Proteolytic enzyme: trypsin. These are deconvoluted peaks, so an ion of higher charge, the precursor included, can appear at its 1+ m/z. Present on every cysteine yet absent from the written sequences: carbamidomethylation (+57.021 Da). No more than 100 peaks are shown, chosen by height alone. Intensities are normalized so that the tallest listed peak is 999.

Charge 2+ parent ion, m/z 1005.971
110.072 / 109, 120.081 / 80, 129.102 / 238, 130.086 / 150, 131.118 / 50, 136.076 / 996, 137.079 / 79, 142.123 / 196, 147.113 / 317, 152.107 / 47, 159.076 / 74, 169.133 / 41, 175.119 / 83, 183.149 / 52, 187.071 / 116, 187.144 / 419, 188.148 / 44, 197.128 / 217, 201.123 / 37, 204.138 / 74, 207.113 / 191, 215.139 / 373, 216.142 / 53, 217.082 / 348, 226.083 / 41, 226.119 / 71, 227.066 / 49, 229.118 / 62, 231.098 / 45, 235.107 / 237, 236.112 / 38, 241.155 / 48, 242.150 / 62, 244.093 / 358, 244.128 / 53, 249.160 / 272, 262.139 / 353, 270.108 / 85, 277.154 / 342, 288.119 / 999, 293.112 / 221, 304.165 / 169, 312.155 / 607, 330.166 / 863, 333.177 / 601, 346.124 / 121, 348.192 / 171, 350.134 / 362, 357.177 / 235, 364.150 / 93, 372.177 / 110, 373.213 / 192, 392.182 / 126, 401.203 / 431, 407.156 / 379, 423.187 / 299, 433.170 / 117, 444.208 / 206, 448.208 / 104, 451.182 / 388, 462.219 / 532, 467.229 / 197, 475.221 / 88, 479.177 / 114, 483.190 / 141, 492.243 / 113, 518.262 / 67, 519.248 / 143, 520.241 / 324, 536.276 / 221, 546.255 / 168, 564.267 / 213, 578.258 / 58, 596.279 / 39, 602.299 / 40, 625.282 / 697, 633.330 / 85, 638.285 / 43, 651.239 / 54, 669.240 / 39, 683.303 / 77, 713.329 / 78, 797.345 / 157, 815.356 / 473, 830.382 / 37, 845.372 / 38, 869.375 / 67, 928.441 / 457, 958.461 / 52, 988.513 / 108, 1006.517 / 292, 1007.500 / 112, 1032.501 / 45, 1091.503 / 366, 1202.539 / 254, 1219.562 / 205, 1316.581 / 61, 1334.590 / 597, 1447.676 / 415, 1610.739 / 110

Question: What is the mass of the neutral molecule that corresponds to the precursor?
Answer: 2009.927 Da = 2 × (m/z − 1.00728).

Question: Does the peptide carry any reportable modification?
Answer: Yes, it carries oxidation to kynurenine on W11.

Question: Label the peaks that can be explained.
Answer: 129.102 y1-H2O; 130.086 y1-NH3; 136.076 immonium Y; 137.079 immonium Y isotope; 147.113 y1; 159.076 internal DA-CO; 187.071 internal DA; 187.144 a2; 188.148 a2 isotope; 197.128 b2-H2O; 201.123 internal LD-CO; 207.113 internal AY-CO; 215.139 b2; 216.142 b2 isotope; 217.082 internal TD; 229.118 internal LD; 235.107 internal AY; 236.112 internal AY isotope; 244.093 internal DQ; 244.128 y2-H2O; 249.160 internal YL-CO; 262.139 y2; 270.108 internal TDA-H2O; 277.154 internal YL; 288.119 internal TDA; 293.112 internal YE; 304.165 internal LW(+3.99); 312.155 b3-H2O; 330.166 b3; 333.177 y3; 348.192 internal AYL; 350.134 internal DAY; 357.177 internal LDQ; 364.150 internal YEA; 392.182 internal YLD; 401.203 b4; 407.156 internal DQY; 444.208 y4-H2O; 451.182 internal TDAY; 462.219 y4; 467.229 internal YLW(+3.99); 479.177 internal YEAD; 483.190 internal W(+3.99)YE; 520.241 internal YLDQ; 546.255 y8++; 564.267 b5; 625.282 y5; 797.345 y6-H2O; 815.356 y6; 928.441 y7; 1091.503 y8; 1202.539 y9-NH3; 1219.562 y9; 1316.581 y10-H2O; 1334.590 y10; 1447.676 y11; 1610.739 y12

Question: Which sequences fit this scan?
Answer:
  ITDAYLDQYLW(+3.99)YEADK (0.90)

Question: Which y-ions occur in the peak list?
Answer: y1, y2, y3, y4, y5, y6, y7, y8, y9, y10, y11 and y12.

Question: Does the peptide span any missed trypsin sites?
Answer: Zero.

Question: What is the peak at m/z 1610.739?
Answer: m/z 1610.739, ion y12, the last 12 residues (YLDQYLWYEADK), charge 1+.